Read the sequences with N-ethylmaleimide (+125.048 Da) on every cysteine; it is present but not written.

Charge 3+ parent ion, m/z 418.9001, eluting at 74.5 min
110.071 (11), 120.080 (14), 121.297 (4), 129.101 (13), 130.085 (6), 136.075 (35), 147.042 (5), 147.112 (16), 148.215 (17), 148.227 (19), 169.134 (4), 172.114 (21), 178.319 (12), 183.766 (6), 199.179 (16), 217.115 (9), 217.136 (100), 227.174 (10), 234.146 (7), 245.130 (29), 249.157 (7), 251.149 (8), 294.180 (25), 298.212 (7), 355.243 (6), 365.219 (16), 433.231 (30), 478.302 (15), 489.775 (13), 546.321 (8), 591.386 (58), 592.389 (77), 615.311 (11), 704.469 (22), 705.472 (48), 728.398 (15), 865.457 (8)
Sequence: YLIHLFSFSK
Assignment confidence: 99%
Mods: none
Molecular formula: C63H91N13O14
Theoretical neutral mass: 1253.6808 Da
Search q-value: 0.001
Observed mass: 1253.678 Da
Residues whose order the peaks leave open: F6-F8
Peak annotations: 110.071 (imm. H); 120.080 (imm. F); 129.101 (y1-H2O); 130.085 (y1-NH3); 136.075 (imm. Y); 147.112 (y1); 217.115 (y2-NH3); 234.146 (y2); 249.157 (a2); 433.231 (y7²⁺); 489.775 (y8²⁺); 546.321 (y9²⁺); 615.311 (y5); 728.398 (y6); 865.457 (y7)

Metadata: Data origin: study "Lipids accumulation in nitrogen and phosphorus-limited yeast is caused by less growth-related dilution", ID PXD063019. Species in the dataset: Yarrowia lipolytica and Rhodotorula toruloides. Conditions of this sample: strain: IFO0880; material: cells; method: label-free data-dependent acquisition, Orbitrap Fusion Lumos. Cleaved with trypsin. The spectra were recorded with HCD fragmentation.